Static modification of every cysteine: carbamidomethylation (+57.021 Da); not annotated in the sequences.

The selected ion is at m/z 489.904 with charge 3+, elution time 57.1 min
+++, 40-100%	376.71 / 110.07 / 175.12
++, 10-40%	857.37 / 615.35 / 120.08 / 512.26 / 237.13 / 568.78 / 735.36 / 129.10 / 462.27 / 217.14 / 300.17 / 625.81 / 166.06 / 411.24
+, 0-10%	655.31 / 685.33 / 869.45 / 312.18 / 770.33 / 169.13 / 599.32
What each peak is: 175.12 -> y1 +R, 312.18 -> y2 +H, 411.24 -> y3 +V, 655.31 -> y5 +DE, 770.33 -> y6 +D, 857.37 -> y7 +S, 237.13 -> b2 +VH, 512.26 -> b5 +GAF, 110.07 -> H immonium, 120.08 -> F immonium
Peptide: VHGAFVSDDEVHR
Probability: 0.99
Modified residues: none; Elemental formula: C63H94N20O21; Calculated monoisotopic mass: 1466.6902 Da; Explained intensity: 47%; Cleavages seen: 8 of 12; Taxon: Pseudomonas putida; Measured neutral mass: 1466.690 Da

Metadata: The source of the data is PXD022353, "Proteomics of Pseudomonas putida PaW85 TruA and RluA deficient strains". The sample material stems from Pseudomonas putida KT2440. Experimental condition: strain: PaW85 (KT2440 isogenic); material: whole cells; genotype: rluA deletion; medium: M9 glucose + casamino acids; time: mid-log phase. Proteins were digested with trypsin. Instrument | LTQ Orbitrap XL.